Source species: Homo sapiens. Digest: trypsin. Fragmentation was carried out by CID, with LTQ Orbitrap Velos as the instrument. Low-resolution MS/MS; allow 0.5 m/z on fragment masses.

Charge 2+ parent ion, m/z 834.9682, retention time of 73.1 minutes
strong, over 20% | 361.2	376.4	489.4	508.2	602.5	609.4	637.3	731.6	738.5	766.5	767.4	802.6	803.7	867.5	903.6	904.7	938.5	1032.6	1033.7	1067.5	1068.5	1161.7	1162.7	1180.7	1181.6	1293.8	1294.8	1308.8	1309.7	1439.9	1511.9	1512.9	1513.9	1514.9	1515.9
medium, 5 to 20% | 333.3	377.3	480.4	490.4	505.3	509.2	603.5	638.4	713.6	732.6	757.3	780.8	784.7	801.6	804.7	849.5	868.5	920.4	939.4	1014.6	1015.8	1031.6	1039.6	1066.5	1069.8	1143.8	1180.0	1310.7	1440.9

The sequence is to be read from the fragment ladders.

Precursor neutral mass is 1667.922 Da (m/z 834.9682, charge state 2+).

Beginning at water plus a proton (19.018), read the y ions from the C-terminus:
y1 376.4: +357.4 = K(+229.16)
y2 489.4: +113.0 = L/I
y3 602.5: +113.1 = L/I
y4 731.6: +129.1 = E
y5 802.6: +71.0 = A
y6 903.6: +101.0 = T
y7 1032.6: +129.0 = E
y8 1161.7: +129.1 = E
y9 1308.8: +147.1 = F
Last y -> MH+ (whole peptide): 360.1 = M with the terminal +229.16

Take a proton (1.007) as the start and read the b series from the N-terminus:
b1 361.2: +360.2 = M with the terminal +229.16
b2 508.2: +147.0 = F
b3 637.3: +129.1 = E
b4 766.5: +129.2 = E
b5 867.5: +101.0 = T
b6 938.5: +71.0 = A
b7 1067.5: +129.0 = E
b8 1180.7: +113.2 = L/I
b9 1293.8: +113.1 = L/I
Taking water and the last b ion from MH+ leaves 357.1 = K(+229.16)

The peptide matched here is (tmt)-MFEETAELLK(tmt); its mass is calculated as 1667.921 Da. These steps cannot tell L from I.

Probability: 99%
Annotated peaks:
a1 333.3
b1 361.2
y1 376.4
y1 iso1 377.3
a2 480.4
y2 489.4
y2 iso1 490.4
b2 508.2
b2 iso1 509.2
y3 602.5
y3 iso1 603.5
a3 609.4
b3 637.3
b3 iso1 638.4
y4-H2O 713.6
y4 731.6
y4 iso1 732.6
a4 738.5
b4 766.5
b4 iso1 767.4
y5 802.6
y5 iso1 803.7
b5-H2O 849.5
b5 867.5
b5 iso1 868.5
y6 903.6
y6 iso1 904.7
b6-H2O 920.4
b6 938.5
b6 iso1 939.4
y7-H2O 1014.6
y7 1032.6
y7 iso1 1033.7
a7 1039.6
b7 1067.5
b7 iso1 1068.5
y8-H2O 1143.8
y8 1161.7
y8 iso1 1162.7
b8 1180.7
b8 iso1 1181.6
b9 1293.8
b9 iso1 1294.8
y9 1308.8
y9 iso1 1309.7